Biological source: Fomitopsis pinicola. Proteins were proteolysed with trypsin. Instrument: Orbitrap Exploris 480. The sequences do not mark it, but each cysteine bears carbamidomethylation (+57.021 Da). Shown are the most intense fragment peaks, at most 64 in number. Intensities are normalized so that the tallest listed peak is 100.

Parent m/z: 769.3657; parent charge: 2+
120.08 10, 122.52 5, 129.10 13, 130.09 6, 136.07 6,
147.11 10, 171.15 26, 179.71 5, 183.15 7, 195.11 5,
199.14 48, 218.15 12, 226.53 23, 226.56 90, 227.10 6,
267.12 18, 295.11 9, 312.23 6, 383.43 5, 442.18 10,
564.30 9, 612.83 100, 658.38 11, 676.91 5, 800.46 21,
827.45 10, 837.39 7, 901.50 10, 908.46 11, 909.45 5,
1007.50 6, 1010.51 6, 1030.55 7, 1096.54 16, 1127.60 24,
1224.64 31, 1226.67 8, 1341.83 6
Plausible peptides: {"M(ox)FFSTSYPAELTK": 0.90}
Intensity explained: 20%
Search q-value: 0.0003
Neutral mass: 1536.717 Da
Order taken from the database: M1-F2, S4-T5, S6-Y7, P8-T12
What each peak is:
120.08 10 = imm. F, 122.52 5 = ?, 129.10 13 = y1-H2O+, 130.09 6 = y1-NH3+, 136.07 6 = imm. Y,
147.11 10 = y1+, 171.15 26 = ?, 179.71 5 = ?, 183.15 7 = ?, 195.11 5 = ?,
199.14 48 = ?, 218.15 12 = ?, 226.53 23 = ?, 226.56 90 = ?, 227.10 6 = ?,
267.12 18 = a2+, 295.11 9 = b2+, 312.23 6 = ?, 383.43 5 = ?, 442.18 10 = b3+,
564.30 9 = ?, 612.83 100 = ?, 658.38 11 = y6+, 676.91 5 = ?, 800.46 21 = ?,
827.45 10 = ?, 837.39 7 = ?, 901.50 10 = ?, 908.46 11 = y8+, 909.45 5 = ?,
1007.50 6 = ?, 1010.51 6 = ?, 1030.55 7 = ?, 1096.54 16 = y10+, 1127.60 24 = ?,
1224.64 31 = ?, 1226.67 8 = ?, 1341.83 6 = ?